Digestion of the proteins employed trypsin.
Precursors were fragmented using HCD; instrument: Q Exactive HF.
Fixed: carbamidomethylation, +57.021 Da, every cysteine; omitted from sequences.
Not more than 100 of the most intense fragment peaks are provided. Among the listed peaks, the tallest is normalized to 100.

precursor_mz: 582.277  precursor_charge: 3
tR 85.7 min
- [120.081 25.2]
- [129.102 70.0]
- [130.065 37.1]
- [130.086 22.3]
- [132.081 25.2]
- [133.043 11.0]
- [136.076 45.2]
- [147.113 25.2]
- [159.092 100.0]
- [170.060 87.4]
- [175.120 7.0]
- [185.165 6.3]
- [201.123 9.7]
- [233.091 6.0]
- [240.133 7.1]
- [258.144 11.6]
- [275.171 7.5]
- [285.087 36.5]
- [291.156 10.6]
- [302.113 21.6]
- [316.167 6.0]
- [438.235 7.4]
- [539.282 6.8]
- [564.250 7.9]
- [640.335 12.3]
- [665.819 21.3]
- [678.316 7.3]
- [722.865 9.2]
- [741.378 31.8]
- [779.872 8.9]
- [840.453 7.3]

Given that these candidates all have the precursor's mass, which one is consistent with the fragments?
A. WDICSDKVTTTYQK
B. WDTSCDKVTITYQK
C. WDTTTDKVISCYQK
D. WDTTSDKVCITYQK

Best fit: A
How many b and y ions match? 10 for A, 6 for B, 5 for C and 6 for D.

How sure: 99%
Labelled peaks: 129.102 is y1-H2O | 130.086 is y1-NH3 | 133.043 is imm C(cam) | 136.076 is imm Y | 147.113 is y1 | 159.092 is imm W | 201.123 is int. VT | 258.144 is y2-NH3 | 275.171 is y2 | 302.113 is b2 | 438.235 is y3 | 539.282 is y4 | 640.335 is y5 | 665.819 is y11^2+ | 741.378 is y6 | 779.872 is y13^2+ | 840.453 is y7